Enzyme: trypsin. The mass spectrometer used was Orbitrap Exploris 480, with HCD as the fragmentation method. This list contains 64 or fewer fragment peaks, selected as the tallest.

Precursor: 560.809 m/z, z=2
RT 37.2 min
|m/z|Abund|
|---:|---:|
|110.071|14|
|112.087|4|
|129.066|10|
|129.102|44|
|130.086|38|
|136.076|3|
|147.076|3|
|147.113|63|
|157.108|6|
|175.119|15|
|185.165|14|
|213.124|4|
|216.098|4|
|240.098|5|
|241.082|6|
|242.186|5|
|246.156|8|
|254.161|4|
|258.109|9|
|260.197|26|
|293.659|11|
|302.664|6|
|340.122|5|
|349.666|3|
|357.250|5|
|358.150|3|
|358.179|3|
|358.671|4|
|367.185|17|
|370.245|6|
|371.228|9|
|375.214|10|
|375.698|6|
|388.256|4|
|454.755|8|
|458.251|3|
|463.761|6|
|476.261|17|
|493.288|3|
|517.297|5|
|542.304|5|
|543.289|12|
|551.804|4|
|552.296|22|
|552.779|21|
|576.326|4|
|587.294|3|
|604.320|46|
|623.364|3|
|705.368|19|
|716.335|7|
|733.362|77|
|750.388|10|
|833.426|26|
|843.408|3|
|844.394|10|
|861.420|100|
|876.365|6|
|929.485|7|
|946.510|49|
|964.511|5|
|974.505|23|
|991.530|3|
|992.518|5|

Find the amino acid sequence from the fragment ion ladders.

Taking the precursor at m/z 560.809 with its charge of 2+, we get a neutral mass of 1119.603 Da.

y ladder as read from the C-terminus, with water plus a proton (19.018) as the base:
y1 147.113: +128.095 = K
y2 260.197: +113.084 = L/I
y3 388.256: +128.059 = Q
y4 517.297: +129.041 = E
y(n) 964.511: +447.214 = a stretch of undetermined residues
Final y -> MH+: 156.10 = R

From a start of one proton (1.007), the b ions read from the N-terminal end:
b(n) 375.214: +374.207 = a stretch of undetermined residues
b(n) 476.261: +101.047 = T
b(n) 604.320: +128.059 = Q
b(n) 733.362: +129.042 = E
b(n) 861.420: +128.058 = Q
b(n) 974.505: +113.085 = L/I
Interval from the last b ion to the full peptide (MH+ less H2O): 128.10 = K

Given the precursor mass, the b ion at 375.214 and the y ion at 964.511 break bonds that are 218.11 apart: possibly A + F (order not shown)

That gives R<gap 218.11>TQEQLK; these steps do not settle the rest. L is written for L/I.

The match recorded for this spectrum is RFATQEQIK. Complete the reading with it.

Gap 218.11 -> FA (218.106)
Total: 1119.604 Da calculated, 1119.603 Da from the precursor.

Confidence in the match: 99%
Explained peaks: {"112.087": "Imm-R-NH3", "129.102": "y1-H2O", "130.086": "y1-NH3", "147.113": "y1", "240.098": "internal-QE-H2O", "242.186": "y2-H2O", "258.109": "internal-QE", "260.197": "y2", "293.659": "b5-H2O^2", "302.664": "b5^2", "358.179": "b6-H2O^2", "358.671": "b6-NH3^2", "367.185": "b6^2", "370.245": "y3-H2O", "371.228": "y3-NH3", "375.214": "b3", "388.256": "y3", "458.251": "b4-H2O", "476.261": "b4", "517.297": "y4", "551.804": "precursor-H2O^2", "552.296": "precursor-NH3^2", "576.326": "a5", "587.294": "b5-NH3", "604.320": "b5", "705.368": "a6", "716.335": "b6-NH3", "733.362": "b6", "833.426": "a7", "843.408": "b7-H2O", "844.394": "b7-NH3", "861.420": "b7", "946.510": "a8", "964.511": "y8", "974.505": "b8"}